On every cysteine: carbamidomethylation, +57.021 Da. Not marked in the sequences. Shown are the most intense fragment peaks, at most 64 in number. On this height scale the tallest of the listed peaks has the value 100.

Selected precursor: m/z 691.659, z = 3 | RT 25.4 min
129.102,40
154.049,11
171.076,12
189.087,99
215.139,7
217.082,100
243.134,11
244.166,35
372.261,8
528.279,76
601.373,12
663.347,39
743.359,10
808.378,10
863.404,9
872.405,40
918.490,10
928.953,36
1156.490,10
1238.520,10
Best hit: SEIEETHEAETSETQKPK
Confidence: high
Mods: none | Formula: C85H137N23O37 | Matched intensity: 73% | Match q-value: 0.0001 | Protein match: GCK domain-containing protein (K4BY38) | Taxon: Solanum lycopersicum | Measured neutral mass: 2071.955 Da | Residues the ladder does not order: S1-E2, T6-E10, T11-E13, T14-Q15, P17-K18
Ions assigned: b2 = 217.08 | a2 = 189.09 | y15²⁺ = 872.41 | y1-H2O = 129.10 | y16²⁺ = 928.95 | y2 = 244.17 | y5 = 601.37 | internal-EI = 243.13 | y13²⁺ = 743.36 | b11-H2O = 1238.52 | y8 = 918.49 | y15-H2O²⁺ = 863.40 | y3 = 372.26 | internal-EI-CO = 215.14

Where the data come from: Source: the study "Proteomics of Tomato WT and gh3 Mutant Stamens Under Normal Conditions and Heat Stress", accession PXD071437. The sample comes from Solanum lycopersicum. Sample details: strain: Micro-Tom; material: stamens from 10 mm floral buds. Protease: trypsin. Analysis was carried out on Q Exactive.